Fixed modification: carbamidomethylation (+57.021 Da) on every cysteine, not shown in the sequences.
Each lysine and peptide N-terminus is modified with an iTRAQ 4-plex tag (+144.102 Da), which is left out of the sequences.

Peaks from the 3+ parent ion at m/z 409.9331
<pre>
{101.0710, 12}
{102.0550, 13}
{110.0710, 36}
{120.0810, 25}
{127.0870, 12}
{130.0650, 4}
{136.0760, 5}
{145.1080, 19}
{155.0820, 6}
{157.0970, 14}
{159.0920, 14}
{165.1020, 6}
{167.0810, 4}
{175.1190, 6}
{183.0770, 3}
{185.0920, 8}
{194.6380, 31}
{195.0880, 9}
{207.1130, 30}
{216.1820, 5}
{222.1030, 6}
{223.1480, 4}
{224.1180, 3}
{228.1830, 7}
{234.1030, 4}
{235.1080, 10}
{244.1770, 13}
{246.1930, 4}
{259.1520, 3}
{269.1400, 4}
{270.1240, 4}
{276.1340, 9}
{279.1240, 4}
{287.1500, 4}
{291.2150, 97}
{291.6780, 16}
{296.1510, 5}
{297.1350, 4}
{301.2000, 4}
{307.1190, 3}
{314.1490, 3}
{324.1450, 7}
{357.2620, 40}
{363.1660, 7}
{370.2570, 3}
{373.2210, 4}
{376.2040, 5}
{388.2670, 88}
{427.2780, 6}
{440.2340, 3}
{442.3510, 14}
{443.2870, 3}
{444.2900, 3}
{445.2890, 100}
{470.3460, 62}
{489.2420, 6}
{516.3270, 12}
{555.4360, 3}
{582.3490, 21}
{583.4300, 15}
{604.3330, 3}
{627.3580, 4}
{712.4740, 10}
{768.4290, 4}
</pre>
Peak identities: 291.2150 y1 +K | 388.2670 y2 +P | 194.6380 y2 2+ | 445.2890 y3 +G | 223.1480 y3 2+ | 516.3270 y4 +A | 244.1770 b1 +V | 357.2620 b2 +L | 470.3460 b3 +L | 583.4300 b4 +L | 712.4740 b5 +E | 370.2570 y2-H2O | 427.2780 y3-H2O | 627.3580 y5-H2O | 216.1820 a1 | 442.3510 a3 | 555.4360 a4 | 127.0870 internal-GP-CO | 155.0820 internal-GP | 102.0550 imm(E) | 145.1080 tag ion
Likeliest peptide: VLLLEAGPK - 0.99
Modifications: only the fixed ones | Molecular formula: C52[13C]6H102N12[15N]2O14 | Theoretical neutral mass: 1226.7842 Da | Error: -5.5 ppm | Cleavages seen: 8 of 8 | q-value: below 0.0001 | Species: Mus musculus | Observed mass: 1226.777 Da | Residues whose order the peaks leave open: none

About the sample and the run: The sample was obtained from Mus musculus. Conditions of this sample: material: sperm; itraq mix: Cmtm4 knockout and wild type. Digestion protease: trypsin. The instrument used was Q Exactive.